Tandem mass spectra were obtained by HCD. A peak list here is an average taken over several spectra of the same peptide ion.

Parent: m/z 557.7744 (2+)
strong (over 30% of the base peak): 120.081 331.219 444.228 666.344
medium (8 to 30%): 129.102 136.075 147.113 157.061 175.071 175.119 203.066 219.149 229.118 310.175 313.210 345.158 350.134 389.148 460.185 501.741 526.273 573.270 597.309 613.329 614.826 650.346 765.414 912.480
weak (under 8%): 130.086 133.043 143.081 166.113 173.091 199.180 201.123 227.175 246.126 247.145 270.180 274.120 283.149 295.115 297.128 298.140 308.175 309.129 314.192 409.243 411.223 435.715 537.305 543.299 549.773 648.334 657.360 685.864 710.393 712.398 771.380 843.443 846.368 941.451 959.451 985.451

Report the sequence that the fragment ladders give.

A precursor at m/z 557.7744 with charge 2+ means a neutral mass of 1113.534 Da.

y ladder from the C-terminus, baseline water + proton = 19.018:
y1 147.113: +128.095 = K
y2 310.175: +163.062 = Y
y3 409.243: +99.068 = V
y4 537.305: +128.062 = Q
y5 666.344: +129.039 = E
y6 765.414: +99.070 = V
y7 912.480: +147.066 = F
Remainder from the last y ion to MH+: 202.06 = a gap that may be A + M, or C + V, or D + S (this step gives no order)

b ions: N-terminus first, starting mass one proton (1.007):
b2 203.066: +202.059 = a gap that may be A + M, or C + V, or D + S (this step gives no order)
b3 350.134: +147.068 = F

Result: [202.059 Da]FVEQVYK, incomplete where a mass is shown.

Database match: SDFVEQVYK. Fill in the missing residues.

SD accounts for the 202.059 gap (calc. 202.059).
Peptide mass: 1113.534 Da (calculated).

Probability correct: 99%
Fragment annotation: 120.081 = Imm-F | 129.102 = y1-H2O | 130.086 = y1-NH3 | 136.075 = Imm-Y | 147.113 = y1 | 175.071 = a2 | 203.066 = b2 | 310.175 = y2 | 350.134 = b3 | 409.243 = y3 | 537.305 = y4 | 648.334 = y5-H2O | 666.344 = y5 | 765.414 = y6 | 912.480 = y7